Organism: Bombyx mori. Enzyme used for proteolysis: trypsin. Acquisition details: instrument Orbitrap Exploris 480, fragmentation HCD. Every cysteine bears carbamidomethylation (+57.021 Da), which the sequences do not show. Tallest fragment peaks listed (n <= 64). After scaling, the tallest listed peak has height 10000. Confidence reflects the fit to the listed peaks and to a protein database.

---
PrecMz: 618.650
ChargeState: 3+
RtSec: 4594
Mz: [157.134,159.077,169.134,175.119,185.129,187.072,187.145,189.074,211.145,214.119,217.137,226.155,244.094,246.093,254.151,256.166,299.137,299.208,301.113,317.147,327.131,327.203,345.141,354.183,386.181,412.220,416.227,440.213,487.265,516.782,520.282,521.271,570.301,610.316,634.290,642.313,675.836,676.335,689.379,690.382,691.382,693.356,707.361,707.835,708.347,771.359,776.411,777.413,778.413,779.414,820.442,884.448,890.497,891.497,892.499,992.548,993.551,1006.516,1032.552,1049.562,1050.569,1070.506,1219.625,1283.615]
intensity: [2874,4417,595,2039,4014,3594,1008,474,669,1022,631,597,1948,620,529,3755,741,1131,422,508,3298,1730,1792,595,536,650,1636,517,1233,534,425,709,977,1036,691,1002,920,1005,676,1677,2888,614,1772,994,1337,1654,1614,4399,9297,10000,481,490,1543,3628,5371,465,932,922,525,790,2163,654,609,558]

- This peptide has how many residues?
  Residue count: 19.

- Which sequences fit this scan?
  LAAAIMGGVDAIHM[Oxidation]APGSR
Chance of being right: 99%

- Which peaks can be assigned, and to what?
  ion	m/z
y1	175.119
y4	416.227
y5	487.265
y7	771.359
y7^2	386.181
y8	884.448
y10	1070.506
y13	1283.615
y13^2	642.313
y14^2	707.835
b2	185.129
b3	256.166
b4	327.203
y6-64	570.301
y7-64	707.361
y7-64^2	354.183
y8-64	820.442
y10-64	1006.516
y13-64	1219.625
y13-64^2	610.316
y14-64^2	675.836
a2	157.134
a4	299.208
AAA internal	214.119
MGG internal	246.093
y14-64^2 isotope	676.335
Probable second peptide in the scan: DAGTISGLNVMR, charge 2, m/z 617.31; its peaks: b2 187.072, b3 244.094, b4 345.141, y6 689.379, y7 776.411